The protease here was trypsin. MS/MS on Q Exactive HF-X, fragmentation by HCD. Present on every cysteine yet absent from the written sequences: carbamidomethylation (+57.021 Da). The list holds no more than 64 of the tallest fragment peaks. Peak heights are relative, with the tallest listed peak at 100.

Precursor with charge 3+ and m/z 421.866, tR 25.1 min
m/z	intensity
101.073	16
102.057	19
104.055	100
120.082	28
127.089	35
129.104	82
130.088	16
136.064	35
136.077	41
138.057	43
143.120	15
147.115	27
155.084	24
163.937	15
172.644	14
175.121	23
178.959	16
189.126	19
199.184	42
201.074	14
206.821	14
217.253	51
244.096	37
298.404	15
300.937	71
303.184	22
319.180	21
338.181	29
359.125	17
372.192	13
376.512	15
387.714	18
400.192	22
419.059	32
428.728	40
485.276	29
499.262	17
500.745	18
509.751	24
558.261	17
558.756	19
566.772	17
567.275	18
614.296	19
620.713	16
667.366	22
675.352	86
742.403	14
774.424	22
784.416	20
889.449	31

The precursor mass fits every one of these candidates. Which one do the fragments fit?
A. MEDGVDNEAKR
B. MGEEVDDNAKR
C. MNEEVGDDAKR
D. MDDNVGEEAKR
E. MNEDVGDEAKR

Answer: E (MNEDVGDEAKR). Compare the matched b and y ions: 2 for A, 2 for B, 4 for C, 2 for D and 8 for E.

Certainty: secure
Interpreted peaks: imm E at 102.057, imm M at 104.055, y1 at 175.121, y6²⁺ at 338.181, internal NED at 359.125, y7²⁺ at 387.714, y9-H2O²⁺ at 500.745, y9²⁺ at 509.751, y10-NH3²⁺ at 558.261, y10²⁺ at 566.772, y10²⁺ M+1 at 567.275, y6 at 675.352, y7 at 774.424, y8 at 889.449